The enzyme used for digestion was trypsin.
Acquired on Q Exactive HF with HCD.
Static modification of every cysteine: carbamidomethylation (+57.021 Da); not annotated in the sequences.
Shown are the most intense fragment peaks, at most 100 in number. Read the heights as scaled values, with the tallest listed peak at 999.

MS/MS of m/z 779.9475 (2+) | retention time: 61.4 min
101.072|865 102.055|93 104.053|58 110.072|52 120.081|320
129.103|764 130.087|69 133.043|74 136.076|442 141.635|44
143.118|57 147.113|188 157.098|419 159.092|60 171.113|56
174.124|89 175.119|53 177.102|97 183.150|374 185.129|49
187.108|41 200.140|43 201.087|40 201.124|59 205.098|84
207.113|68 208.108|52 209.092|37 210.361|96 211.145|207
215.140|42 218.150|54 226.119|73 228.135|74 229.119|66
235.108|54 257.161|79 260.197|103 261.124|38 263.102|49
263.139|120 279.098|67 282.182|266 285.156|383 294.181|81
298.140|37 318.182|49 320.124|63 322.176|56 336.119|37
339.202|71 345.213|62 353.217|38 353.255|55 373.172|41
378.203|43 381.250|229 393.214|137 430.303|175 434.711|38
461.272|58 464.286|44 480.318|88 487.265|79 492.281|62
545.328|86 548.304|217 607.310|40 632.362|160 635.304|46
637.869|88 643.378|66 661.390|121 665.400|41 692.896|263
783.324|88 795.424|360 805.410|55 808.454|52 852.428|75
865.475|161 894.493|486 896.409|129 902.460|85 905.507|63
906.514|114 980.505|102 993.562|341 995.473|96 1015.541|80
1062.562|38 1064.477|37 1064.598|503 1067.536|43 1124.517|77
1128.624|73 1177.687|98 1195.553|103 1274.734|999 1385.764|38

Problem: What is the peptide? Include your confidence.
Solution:
  GVQPIAVVYSDGIIK, 99%

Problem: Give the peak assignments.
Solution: y1 = 147.113 | y2 = 260.197 | y4 = 430.303 | y5 = 545.328 | y6 = 632.362 | y7 = 795.424 | y8 = 894.493 | y9 = 993.562 | y10 = 1064.598 | y11 = 1177.687 | y12 = 1274.734 | y12^2 = 637.869 | b2 = 157.098 | b3 = 285.156 | b7 = 665.400 | y1-NH3 = 130.087 | y13-NH3 = 1385.764 | y13-H2O^2 = 692.896 | a2 = 129.103 | a3 = 257.161 | int AV-CO = 143.118 | int AV = 171.113 | int PI-CO = 183.150 | int IA = 185.129 | int VQ-CO = 200.140 | int PI = 211.145 | int QP = 226.119 | int VQ = 228.135 | int VY = 263.139 | int PIA = 282.182 | int QPI = 339.202 | int SDGI = 373.172 | int PIAV = 381.250 | int PIAVV = 480.318 | int PIAVVY = 643.378 | imm Q = 101.072 | imm Y = 136.076